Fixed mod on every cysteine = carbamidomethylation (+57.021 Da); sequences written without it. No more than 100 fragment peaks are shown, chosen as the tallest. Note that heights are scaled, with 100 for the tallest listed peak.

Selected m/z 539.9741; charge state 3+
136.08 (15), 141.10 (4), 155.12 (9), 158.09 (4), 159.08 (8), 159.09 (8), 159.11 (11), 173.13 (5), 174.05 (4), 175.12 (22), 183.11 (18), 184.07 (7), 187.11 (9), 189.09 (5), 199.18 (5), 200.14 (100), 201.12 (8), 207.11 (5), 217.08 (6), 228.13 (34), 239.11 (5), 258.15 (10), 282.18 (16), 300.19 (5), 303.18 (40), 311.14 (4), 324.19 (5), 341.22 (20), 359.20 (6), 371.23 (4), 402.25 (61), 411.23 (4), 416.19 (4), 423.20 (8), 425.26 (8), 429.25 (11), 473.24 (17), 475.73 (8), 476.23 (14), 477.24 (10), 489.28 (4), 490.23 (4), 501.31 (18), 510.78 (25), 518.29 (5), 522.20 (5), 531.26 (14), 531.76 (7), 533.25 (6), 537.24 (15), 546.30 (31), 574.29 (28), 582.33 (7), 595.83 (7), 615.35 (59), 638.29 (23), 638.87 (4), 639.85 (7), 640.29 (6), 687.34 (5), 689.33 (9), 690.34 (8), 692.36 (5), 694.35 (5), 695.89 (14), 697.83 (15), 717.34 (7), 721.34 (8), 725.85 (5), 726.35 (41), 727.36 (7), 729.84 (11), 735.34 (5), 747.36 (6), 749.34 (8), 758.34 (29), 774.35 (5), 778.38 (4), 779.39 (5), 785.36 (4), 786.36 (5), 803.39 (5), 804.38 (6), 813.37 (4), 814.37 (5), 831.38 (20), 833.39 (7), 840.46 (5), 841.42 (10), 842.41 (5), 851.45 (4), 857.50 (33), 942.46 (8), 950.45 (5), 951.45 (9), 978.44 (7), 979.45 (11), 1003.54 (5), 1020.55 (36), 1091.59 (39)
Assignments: y1 (175.12), y3 (303.18), y4 (402.25), y5 (501.31), y6 (615.35), y7 (857.50), y7^2 (429.25), y8 (1020.55), y8^2 (510.78), y9 (1091.59), y9^2 (546.30), y10^2 (595.83), y12^2 (695.89), b2 (228.13), b3 (341.22), y1-17 (158.09), y7-17 (840.46), y8-17 (1003.54), b3-17 (324.19), a2 (200.14), SV-28 internal (159.11), LS-28 internal (173.13), LS-18 internal (183.11), SV internal (187.11), LS internal (201.12), SVA internal (258.15), LSV-18 internal (282.18), LSV internal (300.19), LSVA internal (371.23), AYK(+114.04) internal (477.24), imm(Y) (136.08)
Leading candidate: NLLSVAYK(+114.04)NVVGAR, 99%
Modifications: a diglycine remnant of ubiquitin on K8
Molecular formula: C71H120N22O21
Calculated mass: 1616.8998 Da
Backbone bonds with an ion: 11 of 13
Precursor neutral mass: 1616.900 Da
Order not fixed by the main ion series: N1-L2, G12-A13

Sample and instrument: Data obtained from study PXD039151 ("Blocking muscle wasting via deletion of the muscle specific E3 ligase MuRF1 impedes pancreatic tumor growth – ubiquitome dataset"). The sample analysed here came from Mus musculus. Sample details: material: tibialis anterior muscle (pooled); extract: diGly (K-ε-GG) ubiquitin remnant peptide enrichment. The proteins had been digested by trypsin. These are HCD spectra acquired on Orbitrap Fusion Lumos.